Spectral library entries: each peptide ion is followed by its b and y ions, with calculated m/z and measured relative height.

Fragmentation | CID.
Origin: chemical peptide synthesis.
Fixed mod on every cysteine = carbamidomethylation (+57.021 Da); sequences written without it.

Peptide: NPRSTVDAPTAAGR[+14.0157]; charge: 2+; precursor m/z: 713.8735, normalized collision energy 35
317.19,10 y3
368.20,20 b3
469.74,10 b9 2+
486.76,10 y10 2+
489.28,20 y5
520.26,10 b10 2+
556.28,40 b5
586.33,80 y6
591.30,20 b12 2+
608.33,270 y12 2+
619.81,20 b13 2+
655.35,30 b6
656.85,60 y13 2+
657.37,999 y7
770.38,889 b7
772.39,70 y8
841.42,50 b8
871.46,30 y9
972.51,30 y10
1039.52,10 b10
1059.54,110 y11
1110.55,20 b11
1181.59,20 b12
1238.61,60 b13

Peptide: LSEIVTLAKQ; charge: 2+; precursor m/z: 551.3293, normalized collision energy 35
201.12,60 b2
275.17,180 y2
330.17,130 b3
346.21,180 y3
443.25,200 b4
451.27,70 y8 2+
459.29,150 y4
478.29,30 b9 2+
494.79,120 y9 2+
542.32,999 b5
560.34,360 y5
643.37,100 b6
659.41,390 y6
756.45,150 b7
772.49,120 y7
827.49,320 b8
901.54,120 y8
955.58,539 b9
988.57,40 y9

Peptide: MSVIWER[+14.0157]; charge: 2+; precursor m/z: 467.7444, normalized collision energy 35
189.13,170 y1
219.08,210 b2
318.18,370 y2
358.71,140 y5 2+
402.22,60 y6 2+
431.23,430 b4
504.26,989 y3
617.34,999 y4
716.41,619 y5
746.35,40 b6
803.44,350 y6